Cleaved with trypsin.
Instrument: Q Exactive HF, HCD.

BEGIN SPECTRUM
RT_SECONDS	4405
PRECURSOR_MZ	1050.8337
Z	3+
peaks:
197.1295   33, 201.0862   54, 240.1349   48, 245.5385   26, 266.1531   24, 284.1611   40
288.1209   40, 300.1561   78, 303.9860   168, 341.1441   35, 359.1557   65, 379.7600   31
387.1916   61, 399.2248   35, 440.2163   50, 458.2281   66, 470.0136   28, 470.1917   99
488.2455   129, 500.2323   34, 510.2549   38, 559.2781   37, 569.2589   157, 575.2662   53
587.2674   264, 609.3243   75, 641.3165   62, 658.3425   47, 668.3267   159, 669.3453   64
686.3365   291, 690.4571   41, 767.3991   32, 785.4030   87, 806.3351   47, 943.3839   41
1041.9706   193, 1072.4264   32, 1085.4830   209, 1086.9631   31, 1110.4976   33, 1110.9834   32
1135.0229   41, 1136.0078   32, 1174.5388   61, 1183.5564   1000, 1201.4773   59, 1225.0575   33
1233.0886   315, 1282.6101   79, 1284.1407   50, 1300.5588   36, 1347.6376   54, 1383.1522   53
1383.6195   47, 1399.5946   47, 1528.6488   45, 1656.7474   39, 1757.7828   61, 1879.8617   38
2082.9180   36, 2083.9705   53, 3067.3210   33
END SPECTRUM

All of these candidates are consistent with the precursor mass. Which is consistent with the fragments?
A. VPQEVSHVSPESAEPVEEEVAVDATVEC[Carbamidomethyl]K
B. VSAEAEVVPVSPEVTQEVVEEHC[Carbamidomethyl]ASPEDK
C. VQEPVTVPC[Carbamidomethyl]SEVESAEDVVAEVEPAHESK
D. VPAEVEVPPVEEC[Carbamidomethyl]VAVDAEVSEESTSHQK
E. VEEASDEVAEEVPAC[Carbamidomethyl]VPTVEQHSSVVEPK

VSAEAEVVPVSPEVTQEVVEEHC[Carbamidomethyl]ASPEDK, candidate B. Totals of matched b and y ions: 2 for A, 22 for B, 1 for C, 1 for D and 0 for E.

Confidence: very strong, 99%
Identified fragments: 197.1295 [internal-VP], 201.0862 [internal-AE], 240.1349 [b(3)-H2O], 284.1611 [internal-PVS], 288.1209 [internal-SAE], 300.1561 [internal-AEV], 341.1441 [internal-TQE-H2O], 359.1557 [internal-TQE], 387.1916 [b(4)], 399.2248 [internal-AEVV], 440.2163 [b(5)-H2O], 458.2281 [b(5)], 510.2549 [internal-PVSPE], 569.2589 [b(6)-H2O], 575.2662 [y(5)], 587.2674 [b(6)], 609.3243 [internal-PVSPEV], 658.3425 [a(7)], 668.3267 [b(7)-H2O], 686.3365 [b(7)], 767.3991 [b(8)-H2O], 785.4030 [b(8)], 806.3351 [y(7)], 943.3839 [y(8)], 1041.9706 [y(18)²⁺], 1072.4264 [y(9)], 1085.4830 [y(19)²⁺], 1135.0229 [y(20)²⁺], 1174.5388 [y(21)-H2O²⁺], 1183.5564 [y(21)²⁺], 1201.4773 [y(10)], 1233.0886 [y(22)²⁺], 1282.6101 [y(23)²⁺], 1300.5588 [y(11)], 1399.5946 [y(12)], 1528.6488 [y(13)], 1656.7474 [y(14)], 1757.7828 [y(15)], 2082.9180 [y(18)]